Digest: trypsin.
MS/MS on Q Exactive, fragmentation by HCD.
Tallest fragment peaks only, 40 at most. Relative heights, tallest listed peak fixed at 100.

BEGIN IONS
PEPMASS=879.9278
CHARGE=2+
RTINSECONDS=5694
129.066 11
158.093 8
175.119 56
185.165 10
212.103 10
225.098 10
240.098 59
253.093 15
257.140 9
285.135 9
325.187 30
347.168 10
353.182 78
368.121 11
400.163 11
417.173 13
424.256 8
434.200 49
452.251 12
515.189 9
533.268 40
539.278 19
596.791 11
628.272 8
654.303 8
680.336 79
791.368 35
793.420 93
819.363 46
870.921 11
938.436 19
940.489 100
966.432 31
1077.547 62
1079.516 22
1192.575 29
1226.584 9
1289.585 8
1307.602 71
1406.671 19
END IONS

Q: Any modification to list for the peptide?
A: Yes, this peptide carries cyclisation to pyroglutamate on the N-terminus.

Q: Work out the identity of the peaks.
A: y1-NH3 158.093; y1 175.119; a2 212.103; internal DH-CO 225.098; b2 240.098; internal DH 253.093; internal HF-CO 257.140; internal HF 285.135; a3 325.187; y3 347.168; b3 353.182; internal DDH 368.121; internal DHF 400.163; y4-NH3 417.173; a4 424.256; y4 434.200; b4 452.251; internal DDHF 515.189; y5 533.268; y9 2+ 539.278; y10 2+ 596.791; y11 2+ 654.303; y6 680.336; a7 791.368; y7 793.420; b7 819.363; parent-H2O 2+ 870.921; a8 938.436; y8 940.489; b8 966.432; y9 1077.547; b9 1079.516; y10 1192.575; b10 1226.584; y11-H2O 1289.585; y11 1307.602; y12 1406.671

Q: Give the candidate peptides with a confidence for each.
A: [Gln->pyro-Glu]-QQLVDDHFLFVSGDR
Probability correct: 99%
Could also be: none found

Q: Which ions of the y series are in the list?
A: y1, y3, y4, y5, y6, y7, y8, y9, y10, y11 and y12.

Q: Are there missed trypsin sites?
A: The peptide contains none.

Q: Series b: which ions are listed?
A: b2, b3, b4, b7, b8, b9 and b10.